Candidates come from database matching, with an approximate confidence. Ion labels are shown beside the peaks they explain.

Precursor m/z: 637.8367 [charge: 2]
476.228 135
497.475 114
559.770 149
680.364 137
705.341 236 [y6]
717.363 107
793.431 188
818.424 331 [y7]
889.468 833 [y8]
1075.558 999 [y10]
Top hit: AQSVALSQDDLK
ID confidence: 0.90
Mods: none
Precursor mass error: +5.8 ppm
Share of listed intensity explained: 74%
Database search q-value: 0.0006
Precursor neutral mass: 1273.659 Da
Order not fixed by the main ion series: A1-Q2, S3-V4, S7-K12

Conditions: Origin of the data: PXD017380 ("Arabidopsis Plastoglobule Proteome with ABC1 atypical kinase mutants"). The sample originates from Arabidopsis thaliana. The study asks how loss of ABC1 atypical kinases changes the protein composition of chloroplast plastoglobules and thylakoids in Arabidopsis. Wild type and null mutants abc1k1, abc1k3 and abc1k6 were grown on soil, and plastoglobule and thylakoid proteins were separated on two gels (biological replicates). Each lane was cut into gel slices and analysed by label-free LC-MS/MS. Thylakoids pelleted from leaf homogenate; plastoglobules released by sonication and floated on sucrose, lyophilized; SDS-PAGE, lanes cut into 7 or 9 slices, in-gel trypsin digestion; label-free nano-LC-MS/MS on Q Exactive. Proteolysis: trypsin. Data were collected on Q Exactive.